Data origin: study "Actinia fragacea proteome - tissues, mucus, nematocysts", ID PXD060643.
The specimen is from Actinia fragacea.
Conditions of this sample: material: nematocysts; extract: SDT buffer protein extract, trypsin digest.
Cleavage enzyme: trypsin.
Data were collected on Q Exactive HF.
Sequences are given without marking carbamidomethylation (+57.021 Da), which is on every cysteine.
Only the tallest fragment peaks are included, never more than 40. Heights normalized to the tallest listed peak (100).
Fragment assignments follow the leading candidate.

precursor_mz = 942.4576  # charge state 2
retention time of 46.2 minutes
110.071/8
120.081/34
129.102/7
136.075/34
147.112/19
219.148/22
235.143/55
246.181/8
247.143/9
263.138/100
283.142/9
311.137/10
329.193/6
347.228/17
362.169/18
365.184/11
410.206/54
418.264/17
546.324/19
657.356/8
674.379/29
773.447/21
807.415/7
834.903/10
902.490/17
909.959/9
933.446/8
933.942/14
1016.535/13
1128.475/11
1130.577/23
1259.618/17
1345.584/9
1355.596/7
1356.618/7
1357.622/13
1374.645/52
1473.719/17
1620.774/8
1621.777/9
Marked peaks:
147.112 y1+
246.181 y2+
347.228 y3+
418.264 y4+
546.324 y5+
674.379 y6+
773.447 y7+
902.490 y8+
1016.535 y9+
1130.577 y10+
1259.618 y11+
1374.645 y12+
1473.719 y13+
1620.774 y14+
263.138 b2+
410.206 b3+
129.102 y1-H2O+
657.356 y6-NH3+
1357.622 y12-NH3+
235.143 a2+
933.446 p-NH3++
219.148 int. FV-CO
247.143 int. FV
283.142 int. YF-CO
311.137 int. YF
362.169 int. FVD
120.081 immonium F
136.075 immonium Y
933.942 p-NH3++ M+1
1621.777 y14+ M+1
Call: VYFVDENNEVQQATVK with an M+1 precursor
Confidence: 90%
Alternatives: n/a
Calculated monoisotopic mass: 1881.9109 Da | Share of listed intensity explained: 89% | Backbone bonds with an ion: 14 of 15